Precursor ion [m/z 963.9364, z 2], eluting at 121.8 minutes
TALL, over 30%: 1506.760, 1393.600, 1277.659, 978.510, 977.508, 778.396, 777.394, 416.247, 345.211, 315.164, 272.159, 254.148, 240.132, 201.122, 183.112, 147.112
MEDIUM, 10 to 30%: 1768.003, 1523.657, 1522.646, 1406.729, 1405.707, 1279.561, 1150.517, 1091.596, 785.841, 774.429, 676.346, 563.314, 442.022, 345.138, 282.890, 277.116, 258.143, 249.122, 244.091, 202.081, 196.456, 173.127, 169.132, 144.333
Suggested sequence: GSLFENEDEDDLFAPTK [high, 99%]
Mods: none
Chemical formula: C84H123N19O33
Share of listed intensity explained: 30%
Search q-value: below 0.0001
Source protein: WASH complex subunit 2-like (washc2c, A0A671YUX0)
Taxon: Sparus aurata
Residues whose order the peaks leave open: G1-L3, D8-L12, P15-T16
Fragment matches: 345.211 y3; 240.132 b3-18; 416.247 y4; 147.112 y1; 1393.600 y12; 563.314 y5; 1523.657 y13 iso1; 258.143 b3; 1522.646 y13; 1150.517 y10; 1279.561 y11

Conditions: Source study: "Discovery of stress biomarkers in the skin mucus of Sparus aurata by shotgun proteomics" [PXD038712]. The biological material was derived from Sparus aurata. Experimental condition: material: skin mucus; treatment: repeated net-handling. Proteins were digested with trypsin. The mass spectrometer used for acquisition was Q Exactive.